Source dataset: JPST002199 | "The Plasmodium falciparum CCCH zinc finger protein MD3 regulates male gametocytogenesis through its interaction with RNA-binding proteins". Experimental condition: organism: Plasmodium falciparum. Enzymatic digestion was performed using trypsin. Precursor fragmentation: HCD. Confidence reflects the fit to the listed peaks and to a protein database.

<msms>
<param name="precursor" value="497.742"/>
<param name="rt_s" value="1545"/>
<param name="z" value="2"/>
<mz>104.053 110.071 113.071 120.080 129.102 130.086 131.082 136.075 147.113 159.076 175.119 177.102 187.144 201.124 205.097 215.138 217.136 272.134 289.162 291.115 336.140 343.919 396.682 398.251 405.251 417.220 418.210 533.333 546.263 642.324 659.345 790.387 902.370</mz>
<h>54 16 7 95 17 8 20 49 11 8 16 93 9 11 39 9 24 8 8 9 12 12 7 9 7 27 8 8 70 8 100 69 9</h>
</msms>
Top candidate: GFMLEQNR
Probability correct: 99%
Alternatives: nothing close
PTMs: none
Elemental formula: C42H67N13O13S
Theoretical neutral mass: 993.4702 Da
Backbone bonds with an ion: 6 of 7
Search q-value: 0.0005
Observed mass: 993.469 Da
Order taken from the database: G1-F2
Annotation:
104.053: immonium M
120.080: immonium F
175.119: y1
177.102: a2
205.097: b2
272.134: y2-NH3
289.162: y2
336.140: b3
417.220: y3
546.263: y4
642.324: y5-NH3
659.345: y5
790.387: y6